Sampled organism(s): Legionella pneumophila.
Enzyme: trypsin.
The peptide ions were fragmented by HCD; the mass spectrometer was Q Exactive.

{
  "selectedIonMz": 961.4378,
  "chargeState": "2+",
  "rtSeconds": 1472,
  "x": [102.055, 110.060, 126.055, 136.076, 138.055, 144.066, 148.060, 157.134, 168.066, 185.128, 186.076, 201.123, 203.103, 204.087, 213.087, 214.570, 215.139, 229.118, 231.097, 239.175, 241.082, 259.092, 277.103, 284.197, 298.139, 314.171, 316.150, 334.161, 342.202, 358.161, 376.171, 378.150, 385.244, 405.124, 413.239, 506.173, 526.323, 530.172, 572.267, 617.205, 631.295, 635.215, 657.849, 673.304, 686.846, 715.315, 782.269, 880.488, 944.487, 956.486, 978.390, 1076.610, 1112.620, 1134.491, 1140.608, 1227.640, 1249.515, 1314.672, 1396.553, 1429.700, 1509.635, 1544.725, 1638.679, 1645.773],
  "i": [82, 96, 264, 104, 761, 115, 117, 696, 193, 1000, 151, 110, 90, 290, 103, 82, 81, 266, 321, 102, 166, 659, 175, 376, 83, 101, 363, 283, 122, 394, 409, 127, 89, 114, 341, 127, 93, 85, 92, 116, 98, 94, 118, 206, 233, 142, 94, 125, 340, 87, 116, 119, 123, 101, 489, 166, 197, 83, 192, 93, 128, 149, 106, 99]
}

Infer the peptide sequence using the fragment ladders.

Neutral precursor mass: 1920.861 Da, from m/z 961.4378 at charge 2+.

y series (read from the C-terminus; start 19.018, water plus a proton):
y1 148.060: +129.042 = E
y2 277.103: +129.043 = E
y3 378.150: +101.047 = T
y(n) 782.269: +404.119 = a gap of unknown composition
y(n) 978.390: +196.121 = possibly P + V (order not shown)
y(n) 1134.491: +156.101 = R
y(n) 1249.515: +115.024 = D
y(n) 1396.553: +147.038 = M(+15.99)
y(n) 1509.635: +113.082 = L/I
y(n) 1638.679: +129.044 = E
MH+ minus the last y ion: 283.19 = a gap of unknown composition

Here is the b series, read from the N-terminus and starting from a proton (1.007):
b2 185.128: +184.121 = possibly A + L/I (order not shown)
b3 284.197: +99.069 = V
b4 413.239: +129.042 = E
b5 526.323: +113.084 = L/I
b(n) 944.487: +418.164 = a gap of unknown composition
b(n) 1140.608: +196.121 = possibly P + V (order not shown)
b(n) 1227.640: +87.032 = S
b(n) 1314.672: +87.032 = S
b(n) 1429.700: +115.028 = D
b(n) 1544.725: +115.025 = D
b(n) 1645.773: +101.048 = T
(MH+ - H2O) less the final b ion: 258.08 = possibly E + E

So far the sequence reads (184.121 Da)VELM[Oxidation]DR(196.121 Da)SSDDTEE, with masses in place of the unread parts. Read L as L or I.

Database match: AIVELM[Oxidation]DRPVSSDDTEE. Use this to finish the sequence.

184.121: AI, 184.121 by calculation
196.121: PV, 196.121 by calculation
The peptide's calculated mass is 1920.862 Da.

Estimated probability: 0.99
Peak labels: 185.128 is b2, 157.134 is a2, 259.092 is y2-H2O, 1140.608 is b10, 284.197 is b3, 413.239 is b4, 944.487 is b8, 231.097 is int(TE), 229.118 is int(VE), 1249.515 is y11, 1396.553 is y12, 277.103 is y2, 1227.640 is b11, 1544.725 is b14, 1509.635 is y13, 378.150 is y3, 880.488 is b8-CH4SO, 1112.620 is a10, 342.202 is int(IVE), 1076.610 is b10-CH4SO, 148.060 is y1, 978.390 is y9, 405.124 is int(SSDD), 201.123 is int(VE-CO), 1638.679 is y14, 213.087 is int(TE-H2O), 1134.491 is y10, 1645.773 is b15, 782.269 is y7, 1429.700 is b13, 526.323 is b5, 203.103 is int(TE-CO), 385.244 is a4, 1314.672 is b12, 102.055 is immonium E